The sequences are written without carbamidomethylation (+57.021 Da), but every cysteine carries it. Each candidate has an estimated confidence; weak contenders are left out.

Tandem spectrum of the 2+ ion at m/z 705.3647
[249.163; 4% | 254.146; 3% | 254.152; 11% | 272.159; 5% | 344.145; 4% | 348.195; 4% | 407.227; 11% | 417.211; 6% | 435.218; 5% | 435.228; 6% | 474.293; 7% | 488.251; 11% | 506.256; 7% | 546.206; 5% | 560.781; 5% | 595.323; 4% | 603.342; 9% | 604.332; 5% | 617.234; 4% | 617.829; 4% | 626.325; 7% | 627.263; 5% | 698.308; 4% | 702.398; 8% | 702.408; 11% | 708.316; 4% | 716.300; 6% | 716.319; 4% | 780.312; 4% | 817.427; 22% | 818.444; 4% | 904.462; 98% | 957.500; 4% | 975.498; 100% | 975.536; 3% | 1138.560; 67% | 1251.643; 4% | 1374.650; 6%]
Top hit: ASLYASDVEDVLK
Certainty: 0.99
PTMs: none | Chemical formula: C62H100N14O23 | Calculated mass: 1408.7086 Da | Explained intensity: 83% | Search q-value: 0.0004 | Stretches of unproven order: A1-S2, D10-K13
Assignments: {"b3-18": 254.152, "b3": 272.159, "internal DVE": 344.145, "a4": 407.227, "b4-18": 417.211, "b4": 435.228, "y4": 474.293, "y9^2": 488.251, "b5": 506.256, "y10-18^2": 560.781, "y5": 603.342, "y11^2": 626.325, "y6": 702.408, "b7": 708.316, "y7": 817.427, "y8": 904.462, "y9-18": 957.500, "y9": 975.498, "y10": 1138.560, "y11": 1251.643}

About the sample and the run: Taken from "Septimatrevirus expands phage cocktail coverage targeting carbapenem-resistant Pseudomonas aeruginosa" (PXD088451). Proteolysis was carried out with trypsin. Recorded on timsTOF HT.